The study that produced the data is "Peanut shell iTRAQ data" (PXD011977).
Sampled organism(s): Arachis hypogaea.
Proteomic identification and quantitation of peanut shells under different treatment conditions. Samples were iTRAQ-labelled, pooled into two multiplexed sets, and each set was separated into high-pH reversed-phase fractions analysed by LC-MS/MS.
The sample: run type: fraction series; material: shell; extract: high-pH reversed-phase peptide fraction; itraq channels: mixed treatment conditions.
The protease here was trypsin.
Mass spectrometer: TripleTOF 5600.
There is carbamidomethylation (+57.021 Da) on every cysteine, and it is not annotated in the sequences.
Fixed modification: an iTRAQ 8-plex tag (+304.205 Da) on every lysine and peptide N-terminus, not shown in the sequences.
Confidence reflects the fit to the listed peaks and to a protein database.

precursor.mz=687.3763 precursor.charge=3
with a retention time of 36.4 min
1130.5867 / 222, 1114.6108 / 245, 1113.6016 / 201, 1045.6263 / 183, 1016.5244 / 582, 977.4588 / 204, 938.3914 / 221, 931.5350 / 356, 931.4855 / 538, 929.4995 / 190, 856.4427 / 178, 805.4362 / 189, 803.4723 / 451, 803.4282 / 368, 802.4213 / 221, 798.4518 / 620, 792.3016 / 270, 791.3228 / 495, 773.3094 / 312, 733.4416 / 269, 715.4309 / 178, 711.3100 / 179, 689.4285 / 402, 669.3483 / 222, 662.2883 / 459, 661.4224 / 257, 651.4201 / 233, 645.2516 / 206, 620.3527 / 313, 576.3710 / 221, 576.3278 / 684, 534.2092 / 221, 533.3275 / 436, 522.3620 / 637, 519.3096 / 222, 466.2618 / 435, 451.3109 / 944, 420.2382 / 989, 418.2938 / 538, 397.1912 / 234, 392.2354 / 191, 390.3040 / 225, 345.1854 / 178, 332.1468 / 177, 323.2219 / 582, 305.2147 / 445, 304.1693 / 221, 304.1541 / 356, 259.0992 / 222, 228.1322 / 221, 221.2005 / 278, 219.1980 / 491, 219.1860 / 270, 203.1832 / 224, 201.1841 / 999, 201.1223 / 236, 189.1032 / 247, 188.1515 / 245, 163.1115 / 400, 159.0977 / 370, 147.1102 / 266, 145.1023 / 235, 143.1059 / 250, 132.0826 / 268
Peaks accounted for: 420.2382: b1 | 451.3109: y1 | 576.3278: b3 | 522.3620: y2 | 798.4518: y4 | 1016.5244: y6 | 803.4723: b5 | 1114.6108: b8-NH3 | 519.3096: b2 | 1113.6016: b8-H2O | 929.4995: y5
Possible identities:
1. DVGLNQISMFEAK (0.99)
Modifications: only the fixed ones
Formula: C77[13C]14H150N22[15N]2O27S
Theoretical neutral mass: 2059.1233 Da
Error: -7.9 ppm
Intensity explained: 26%
Bond coverage: 9 of 12
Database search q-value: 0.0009
Measured neutral mass: 2059.107 Da